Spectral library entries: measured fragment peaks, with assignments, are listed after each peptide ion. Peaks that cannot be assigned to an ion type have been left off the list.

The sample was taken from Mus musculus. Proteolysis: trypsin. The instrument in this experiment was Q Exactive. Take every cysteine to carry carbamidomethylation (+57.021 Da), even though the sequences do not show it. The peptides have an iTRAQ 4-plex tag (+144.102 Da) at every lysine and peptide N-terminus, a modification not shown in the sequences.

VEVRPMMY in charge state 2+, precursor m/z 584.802
104.053 17 Imm-M
136.076 39 Imm-Y
145.108 57 tag ion
182.081 16 y1
216.182 16 a1
244.178 16 b1
313.121 19 y2
314.699 11 b4(2+)
354.712 38 b5-NH3(2+)
360.141 12 int PMM
373.220 29 b2
385.219 17 int EVR
428.746 20 b6(2+)
472.289 19 b3
494.266 10 b7(2+)
541.215 26 y4
611.363 65 b4-NH3
628.392 9 b4
680.290 12 y5-NH3
697.316 13 y5
708.417 8 b5-NH3
796.384 83 y6
828.489 10 a6
839.457 19 b6-NH3
856.484 8 b6
907.414 7 y7-H2O
925.427 100 y7
Est. probability: 0.99